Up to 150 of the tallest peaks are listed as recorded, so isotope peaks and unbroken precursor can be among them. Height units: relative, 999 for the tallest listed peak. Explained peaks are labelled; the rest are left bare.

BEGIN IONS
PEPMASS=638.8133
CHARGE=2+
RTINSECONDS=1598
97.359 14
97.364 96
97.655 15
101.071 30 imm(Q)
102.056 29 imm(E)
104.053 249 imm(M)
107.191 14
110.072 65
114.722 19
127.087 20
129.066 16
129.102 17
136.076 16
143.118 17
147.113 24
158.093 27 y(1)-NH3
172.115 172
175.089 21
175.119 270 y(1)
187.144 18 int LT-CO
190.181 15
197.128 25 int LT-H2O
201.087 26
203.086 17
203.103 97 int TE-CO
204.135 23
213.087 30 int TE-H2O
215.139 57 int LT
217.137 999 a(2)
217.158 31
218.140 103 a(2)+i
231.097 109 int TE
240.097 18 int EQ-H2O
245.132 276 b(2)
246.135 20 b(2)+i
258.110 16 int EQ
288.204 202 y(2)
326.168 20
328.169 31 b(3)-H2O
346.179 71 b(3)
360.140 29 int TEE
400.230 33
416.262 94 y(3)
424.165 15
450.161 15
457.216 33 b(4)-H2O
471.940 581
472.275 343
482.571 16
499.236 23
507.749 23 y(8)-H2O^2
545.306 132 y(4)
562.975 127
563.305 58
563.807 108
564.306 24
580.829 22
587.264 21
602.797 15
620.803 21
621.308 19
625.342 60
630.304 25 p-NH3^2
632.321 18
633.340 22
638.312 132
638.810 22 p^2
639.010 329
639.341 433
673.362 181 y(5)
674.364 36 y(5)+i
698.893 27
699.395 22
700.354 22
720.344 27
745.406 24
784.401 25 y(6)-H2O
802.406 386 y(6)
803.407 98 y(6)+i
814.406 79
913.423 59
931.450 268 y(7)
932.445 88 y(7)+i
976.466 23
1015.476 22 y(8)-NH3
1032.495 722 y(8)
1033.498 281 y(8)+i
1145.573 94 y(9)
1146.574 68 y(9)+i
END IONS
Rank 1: MLTEEQEQIR
P(correct): 99%
Calculated monoisotopic mass: 1275.6129 Da | Mass error: -0.7 ppm | Protein: 3-sulfinopropanoyl-CoA desulfinase (Pden_2906, A1B646) | Location: 2-11 | Species: Paracoccus denitrificans | Observed mass: 1275.612 Da

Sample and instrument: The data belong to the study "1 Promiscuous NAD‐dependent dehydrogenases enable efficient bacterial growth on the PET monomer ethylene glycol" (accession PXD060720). Taxonomy: Paracoccus denitrificans SD1. Cell pellets lysed in detergent with heat and sonication, reduced (TCEP), alkylated (iodoacetamide), SP3 cleanup and tryptic digest, C18 desalting; nanoLC C18 reversed-phase, Orbitrap, data-independent acquisition. Sample conditions: material: cells. Proteolytic enzyme: trypsin. Tandem mass spectra were obtained on Orbitrap Exploris 480 by means of HCD fragmentation.